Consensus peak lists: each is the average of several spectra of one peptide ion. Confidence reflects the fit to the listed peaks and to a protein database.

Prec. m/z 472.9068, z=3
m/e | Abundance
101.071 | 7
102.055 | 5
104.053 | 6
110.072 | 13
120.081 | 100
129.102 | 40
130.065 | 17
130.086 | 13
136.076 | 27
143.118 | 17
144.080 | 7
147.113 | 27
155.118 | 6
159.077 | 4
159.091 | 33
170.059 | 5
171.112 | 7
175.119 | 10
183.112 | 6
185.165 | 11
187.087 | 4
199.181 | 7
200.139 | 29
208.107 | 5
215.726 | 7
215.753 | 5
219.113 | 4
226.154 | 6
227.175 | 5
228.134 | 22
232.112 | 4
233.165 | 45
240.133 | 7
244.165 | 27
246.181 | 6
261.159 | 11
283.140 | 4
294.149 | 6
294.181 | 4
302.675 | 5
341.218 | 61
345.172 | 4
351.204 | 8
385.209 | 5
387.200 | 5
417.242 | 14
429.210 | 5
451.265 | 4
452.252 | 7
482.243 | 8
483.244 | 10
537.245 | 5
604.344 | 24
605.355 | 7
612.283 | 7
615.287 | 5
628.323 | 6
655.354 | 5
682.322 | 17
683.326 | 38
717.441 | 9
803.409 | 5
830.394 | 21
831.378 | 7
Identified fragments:
- y1, 147.11
- y2, 244.17
- y3, 341.22
- y3 2+, 171.11
- y5, 655.35
- b4, 429.21
- b5, 615.29
- y1-H2O, 129.10
- y1-NH3, 130.09
- y2-H2O, 226.15
- y4-H2O, 451.27
- y4-NH3, 452.25
- b3-H2O, 283.14
- Imm-Q, 101.07
- Imm-F, 120.08
- Imm-W, 159.09
Suggested sequence: DGKQWFWQPPK [99%]
Monoisotopic mass: 1415.6986 Da
Matched intensity: 41%
Backbone bonds with an ion: 6 of 10
Source protein: Oligopeptide transport ATP-binding protein OppF (oppF, P77737)
Order not fixed by the main ion series: D1-Q4, W7-Q8

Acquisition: Species sampled: Escherichia coli. Spectra were acquired by HCD fragmentation.